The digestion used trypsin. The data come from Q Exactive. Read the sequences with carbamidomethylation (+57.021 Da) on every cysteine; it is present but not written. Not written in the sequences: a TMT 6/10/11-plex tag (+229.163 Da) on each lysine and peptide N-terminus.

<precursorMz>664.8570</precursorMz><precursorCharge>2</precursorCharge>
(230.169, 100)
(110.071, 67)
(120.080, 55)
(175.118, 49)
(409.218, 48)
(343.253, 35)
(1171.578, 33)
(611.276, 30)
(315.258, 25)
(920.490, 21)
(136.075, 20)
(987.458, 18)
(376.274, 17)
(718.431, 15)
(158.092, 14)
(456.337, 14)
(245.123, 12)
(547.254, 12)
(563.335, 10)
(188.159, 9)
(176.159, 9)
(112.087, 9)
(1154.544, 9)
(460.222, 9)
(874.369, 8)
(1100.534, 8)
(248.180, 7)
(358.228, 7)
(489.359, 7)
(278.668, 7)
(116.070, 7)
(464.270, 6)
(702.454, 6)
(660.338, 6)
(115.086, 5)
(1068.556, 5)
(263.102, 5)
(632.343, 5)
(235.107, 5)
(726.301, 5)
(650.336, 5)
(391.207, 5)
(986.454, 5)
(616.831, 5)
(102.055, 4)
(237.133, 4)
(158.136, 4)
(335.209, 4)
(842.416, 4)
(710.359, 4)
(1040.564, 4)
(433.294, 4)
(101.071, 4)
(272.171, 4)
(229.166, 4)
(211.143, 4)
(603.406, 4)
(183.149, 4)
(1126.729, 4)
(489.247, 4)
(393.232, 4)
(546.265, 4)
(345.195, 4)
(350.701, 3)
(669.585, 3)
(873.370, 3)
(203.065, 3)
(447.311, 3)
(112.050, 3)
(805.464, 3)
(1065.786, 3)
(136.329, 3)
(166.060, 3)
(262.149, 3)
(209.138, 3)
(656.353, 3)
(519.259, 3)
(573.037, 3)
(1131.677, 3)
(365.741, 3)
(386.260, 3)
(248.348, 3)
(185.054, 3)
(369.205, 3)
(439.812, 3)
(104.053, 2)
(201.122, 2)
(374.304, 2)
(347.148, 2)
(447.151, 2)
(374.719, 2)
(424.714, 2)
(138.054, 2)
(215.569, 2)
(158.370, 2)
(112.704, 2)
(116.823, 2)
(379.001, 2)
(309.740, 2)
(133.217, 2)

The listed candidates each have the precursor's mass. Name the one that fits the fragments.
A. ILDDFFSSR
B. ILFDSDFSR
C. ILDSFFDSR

Best fit: B

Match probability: 99%
Fragment annotation: 112.09 imm. R-NH3, 120.08 imm. F, 158.09 y1-NH3, 175.12 y1, 230.17 whole tag, 245.12 y2-NH3, 262.15 y2, 315.26 a1, 343.25 b1, 391.21 y3-H2O, 409.22 y3, 456.34 b2, 603.41 b3, 611.28 y5, 718.43 b4, 726.30 y6, 805.46 b5, 873.37 y7, 920.49 b6, 986.45 y8